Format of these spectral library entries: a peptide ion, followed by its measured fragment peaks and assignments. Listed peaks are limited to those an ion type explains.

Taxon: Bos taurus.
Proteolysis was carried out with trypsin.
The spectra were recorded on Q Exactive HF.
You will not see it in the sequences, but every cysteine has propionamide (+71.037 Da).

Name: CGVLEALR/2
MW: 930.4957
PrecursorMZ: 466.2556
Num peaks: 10
72.0813 479 immonium V
86.0969 999 immonium L/I
147.0583 343 a_1
175.1193 327 y_1
232.0742 337 b_2
331.1435 488 b_3
359.2424 188 y_3
488.2809 232 y_4
601.3660 730 y_5
700.4338 280 y_6
Confidence: firm

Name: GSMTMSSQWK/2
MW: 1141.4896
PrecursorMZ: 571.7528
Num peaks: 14
84.0448 232 immonium Q-NH3
84.0811 254 immonium K-NH3
101.0712 354 immonium Q
104.0529 999 immonium M
129.1025 539 y_1-H2O
130.0862 170 y_1-NH3
145.0602 139 b_2
147.1125 374 y_1
258.0898 144 b_3-H2O
333.1924 324 y_2
548.2903 163 y_4
635.3151 525 y_5
766.3513 387 y_6
867.4047 478 y_7
Confidence: firm